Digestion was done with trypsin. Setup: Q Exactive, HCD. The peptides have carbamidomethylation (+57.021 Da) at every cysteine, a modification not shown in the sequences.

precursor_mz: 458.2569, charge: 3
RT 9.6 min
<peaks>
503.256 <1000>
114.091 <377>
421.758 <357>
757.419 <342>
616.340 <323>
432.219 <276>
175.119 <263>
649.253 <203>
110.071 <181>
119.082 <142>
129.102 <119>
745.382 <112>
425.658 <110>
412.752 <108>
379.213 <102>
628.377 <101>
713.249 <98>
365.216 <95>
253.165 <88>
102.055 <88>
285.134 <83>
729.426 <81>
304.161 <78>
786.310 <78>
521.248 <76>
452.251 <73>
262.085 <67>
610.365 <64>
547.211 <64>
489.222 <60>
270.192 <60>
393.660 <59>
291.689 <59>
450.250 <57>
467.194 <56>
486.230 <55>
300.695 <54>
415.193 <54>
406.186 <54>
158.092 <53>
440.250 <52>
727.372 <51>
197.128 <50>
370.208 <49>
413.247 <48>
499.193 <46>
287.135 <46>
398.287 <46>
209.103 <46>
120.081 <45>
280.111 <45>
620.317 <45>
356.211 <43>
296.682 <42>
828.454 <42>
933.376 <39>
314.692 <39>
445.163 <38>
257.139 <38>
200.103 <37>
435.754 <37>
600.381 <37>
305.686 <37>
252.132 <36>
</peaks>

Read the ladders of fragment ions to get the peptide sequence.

The neutral mass of the precursor (m/z 458.2569, 3+) is 1371.749 Da.

y series, reading in from the C-terminus, initial value water plus a proton (19.018):
y1 175.119: +156.101 = R
y2 304.161: +129.042 = E
y3 432.219: +128.058 = Q
y4 503.256: +71.037 = A
y5 616.340: +113.084 = L/I
y6 745.382: +129.042 = E
Interval from the last y ion to the full peptide (MH+): 627.37 = an unread stretch

From a start of one proton (1.007), the b ions read from the N-terminal end:
b2 270.192: +269.185 = maybe L/I + R; order not shown
b3 398.287: +128.095 = K
b5 628.377: +230.090 = maybe E + T, or M + V; order not shown
b6 757.419: +129.042 = E

That gives [269.185 Da]K[230.090 Da]ELAQER; these steps do not settle the rest. I and L are not distinguished.

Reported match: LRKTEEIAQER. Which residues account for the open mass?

- LR: calculated 269.185, observed 269.185
- TE: calculated 230.090, observed 230.090
The whole peptide comes to 1371.747 Da, against 1371.749 measured.

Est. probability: 99%
Labelled peaks: 102.055: E immonium, 158.092: y1-NH3, 175.119: y1, 200.103: AQ internal, 252.132: y4++, 253.165: b2-NH3, 270.192: b2, 287.135: y2-NH3, 304.161: y2, 305.686: b5-H2O++, 314.692: b5++, 370.208: b6-H2O++, 379.213: b6++, 398.287: b3, 415.193: y3-NH3, 432.219: y3, 435.754: b7++, 452.251: p-H2O+++, 486.230: y4-NH3, 503.256: y4, 600.381: a5, 610.365: b5-H2O, 616.340: y5, 628.377: b5, 727.372: y6-H2O, 729.426: a6, 745.382: y6, 757.419: b6